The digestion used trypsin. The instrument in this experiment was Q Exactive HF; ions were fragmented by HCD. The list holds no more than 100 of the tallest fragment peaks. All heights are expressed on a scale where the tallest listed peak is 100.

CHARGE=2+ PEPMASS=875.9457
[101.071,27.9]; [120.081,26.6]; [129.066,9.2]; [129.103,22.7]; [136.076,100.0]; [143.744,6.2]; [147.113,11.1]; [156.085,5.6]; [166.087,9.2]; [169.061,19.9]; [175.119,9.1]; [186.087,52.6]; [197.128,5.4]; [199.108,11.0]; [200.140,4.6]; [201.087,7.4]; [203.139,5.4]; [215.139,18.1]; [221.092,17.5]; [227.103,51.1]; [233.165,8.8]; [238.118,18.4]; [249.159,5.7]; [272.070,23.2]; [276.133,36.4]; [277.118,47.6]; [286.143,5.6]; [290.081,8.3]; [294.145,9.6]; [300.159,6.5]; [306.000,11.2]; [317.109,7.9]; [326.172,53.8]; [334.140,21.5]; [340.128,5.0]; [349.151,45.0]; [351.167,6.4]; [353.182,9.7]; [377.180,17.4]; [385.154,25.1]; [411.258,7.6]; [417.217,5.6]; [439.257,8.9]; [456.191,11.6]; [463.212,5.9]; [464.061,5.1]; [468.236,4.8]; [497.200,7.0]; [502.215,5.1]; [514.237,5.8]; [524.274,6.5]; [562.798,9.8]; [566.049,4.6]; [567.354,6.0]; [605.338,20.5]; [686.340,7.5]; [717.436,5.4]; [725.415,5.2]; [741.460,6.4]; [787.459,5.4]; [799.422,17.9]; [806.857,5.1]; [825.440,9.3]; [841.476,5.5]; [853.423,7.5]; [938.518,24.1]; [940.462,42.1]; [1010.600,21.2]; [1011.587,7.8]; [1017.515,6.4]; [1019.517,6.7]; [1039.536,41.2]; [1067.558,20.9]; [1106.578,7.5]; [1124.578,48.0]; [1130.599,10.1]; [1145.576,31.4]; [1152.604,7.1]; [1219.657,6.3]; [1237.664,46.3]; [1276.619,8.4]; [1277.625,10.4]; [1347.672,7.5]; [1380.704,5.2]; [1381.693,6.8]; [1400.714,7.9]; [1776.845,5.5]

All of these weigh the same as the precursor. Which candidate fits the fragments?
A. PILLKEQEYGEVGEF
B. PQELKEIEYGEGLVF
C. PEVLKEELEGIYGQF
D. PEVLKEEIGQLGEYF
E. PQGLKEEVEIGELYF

C (PEVLKEELEGIYGQF). Matched b and y ions per candidate: 1 for A, 1 for B, 15 for C, 7 for D and 1 for E.

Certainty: 99%
Interpreted peaks: 101.071 [immonium Q], 120.081 [immonium F], 136.076 [immonium Y], 166.087 [y1], 199.108 [a2], 227.103 [b2], 276.133 [y2-H2O], 277.118 [y2-NH3], 294.145 [y2], 326.172 [b3], 334.140 [y3-NH3], 349.151 [internal YGQ], 351.167 [y3], 411.258 [a4], 439.257 [b4], 497.200 [y4-NH3], 514.237 [y4], 562.798 [b10^2+], 567.354 [b5], 825.440 [b7], 938.518 [b8], 1067.558 [b9], 1106.578 [b10-H2O], 1124.578 [b10], 1219.657 [b11-H2O], 1237.664 [b11], 1400.714 [b12]